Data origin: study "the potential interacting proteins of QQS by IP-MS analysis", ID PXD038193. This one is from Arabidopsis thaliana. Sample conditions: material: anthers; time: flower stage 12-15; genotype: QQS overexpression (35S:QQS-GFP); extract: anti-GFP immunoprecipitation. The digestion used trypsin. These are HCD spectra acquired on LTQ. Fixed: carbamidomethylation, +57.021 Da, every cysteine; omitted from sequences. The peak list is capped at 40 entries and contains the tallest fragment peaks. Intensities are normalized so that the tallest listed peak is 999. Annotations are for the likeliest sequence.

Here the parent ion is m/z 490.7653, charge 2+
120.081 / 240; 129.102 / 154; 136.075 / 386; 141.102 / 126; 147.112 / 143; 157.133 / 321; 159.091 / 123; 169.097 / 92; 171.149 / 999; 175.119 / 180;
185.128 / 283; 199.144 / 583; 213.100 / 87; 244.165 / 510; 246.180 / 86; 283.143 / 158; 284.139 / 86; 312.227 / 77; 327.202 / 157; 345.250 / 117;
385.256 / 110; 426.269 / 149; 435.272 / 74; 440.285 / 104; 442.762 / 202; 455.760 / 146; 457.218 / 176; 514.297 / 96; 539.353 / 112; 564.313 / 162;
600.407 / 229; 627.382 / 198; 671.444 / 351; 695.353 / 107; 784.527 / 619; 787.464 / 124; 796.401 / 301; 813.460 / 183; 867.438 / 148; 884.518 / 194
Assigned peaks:
  175.12 y1
  435.27 y3
  564.31 y4
  695.35 y5
  796.40 y6
  867.44 y7
  185.13 b2
  157.13 a2
  120.08 Imm-F
Suggested sequence: IATMELFR
Reliability: 0.99
Modifications: none | Calculated mass: 979.5161 Da | Matched intensity: 21% | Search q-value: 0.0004 | Residues the ladder does not order: L6-F7